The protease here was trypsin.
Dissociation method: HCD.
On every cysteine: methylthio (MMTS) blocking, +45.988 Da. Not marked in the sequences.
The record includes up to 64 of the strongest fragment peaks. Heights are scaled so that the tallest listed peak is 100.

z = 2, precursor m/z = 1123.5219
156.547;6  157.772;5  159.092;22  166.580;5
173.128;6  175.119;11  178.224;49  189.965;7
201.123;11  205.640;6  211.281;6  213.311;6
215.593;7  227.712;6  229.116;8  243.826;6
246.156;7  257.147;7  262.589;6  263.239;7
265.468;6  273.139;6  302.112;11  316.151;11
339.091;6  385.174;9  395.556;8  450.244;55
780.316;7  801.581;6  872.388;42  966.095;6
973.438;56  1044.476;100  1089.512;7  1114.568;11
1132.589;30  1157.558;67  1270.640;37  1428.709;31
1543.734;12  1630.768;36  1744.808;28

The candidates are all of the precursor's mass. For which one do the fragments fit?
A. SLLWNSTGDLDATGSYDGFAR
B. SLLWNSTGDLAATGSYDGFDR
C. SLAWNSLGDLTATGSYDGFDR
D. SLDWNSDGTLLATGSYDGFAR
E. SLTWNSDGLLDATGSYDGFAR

Answer: D (SLDWNSDGTLLATGSYDGFAR).

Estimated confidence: 99%
Annotated peaks: 175.12 = y(1), 246.16 = y(2), 450.24 = y(4), 872.39 = y(8), 973.44 = y(9), 1044.48 = y(10), 1157.56 = y(11), 1270.64 = y(12), 1428.71 = y(14), 1543.73 = y(15), 1630.77 = y(16), 1744.81 = y(17), 201.12 = b(2), 316.15 = b(3), 173.13 = a(2), 229.12 = int LD, 302.11 = int DW, 159.09 = immonium W